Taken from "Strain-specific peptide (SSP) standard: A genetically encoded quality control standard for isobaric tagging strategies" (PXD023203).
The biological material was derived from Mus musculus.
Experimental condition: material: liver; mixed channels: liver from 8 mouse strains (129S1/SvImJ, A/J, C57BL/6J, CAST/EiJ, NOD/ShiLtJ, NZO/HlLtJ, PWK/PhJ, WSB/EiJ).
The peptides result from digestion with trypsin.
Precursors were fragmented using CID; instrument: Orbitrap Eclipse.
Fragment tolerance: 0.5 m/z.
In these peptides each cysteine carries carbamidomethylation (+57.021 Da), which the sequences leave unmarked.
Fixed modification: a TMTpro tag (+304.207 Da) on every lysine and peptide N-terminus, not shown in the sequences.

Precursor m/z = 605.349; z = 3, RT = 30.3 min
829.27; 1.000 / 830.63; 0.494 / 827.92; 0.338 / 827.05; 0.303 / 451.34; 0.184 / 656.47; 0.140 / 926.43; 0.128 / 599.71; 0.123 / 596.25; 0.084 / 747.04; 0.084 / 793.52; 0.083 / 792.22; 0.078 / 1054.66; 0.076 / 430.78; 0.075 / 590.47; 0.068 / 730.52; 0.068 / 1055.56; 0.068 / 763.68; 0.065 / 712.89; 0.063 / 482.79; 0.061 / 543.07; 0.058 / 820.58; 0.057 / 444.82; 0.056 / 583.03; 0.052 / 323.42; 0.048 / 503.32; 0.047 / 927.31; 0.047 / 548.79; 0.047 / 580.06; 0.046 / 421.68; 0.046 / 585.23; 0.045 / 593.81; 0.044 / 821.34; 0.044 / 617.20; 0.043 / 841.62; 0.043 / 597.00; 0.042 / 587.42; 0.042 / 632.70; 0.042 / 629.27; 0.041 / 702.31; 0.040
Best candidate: RGQNQPVLNITNR, probability 99%
Mods: only the fixed ones; Elemental formula: C70[13C]7H133N25[15N]2O23; Calculated monoisotopic mass: 1813.0243 Da; Bond coverage: 9 of 12; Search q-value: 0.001; Protein match: Carbamoyl-phosphate synthase [ammonia], mitochondrial (Cps1, Q8C196)
Interpreted peaks: 444.82 b5^2+ | 503.32 y4 | 543.07 b7^2+ | 617.20 y5 | 629.27 b3-NH3 | 656.47 b9^2+ | 712.89 b10^2+ | 730.52 y6 | 763.68 b11^2+ | 820.58 b12^2+ | 829.27 y7 | 926.43 y8 | 927.31 y8 isotope | 1054.66 y9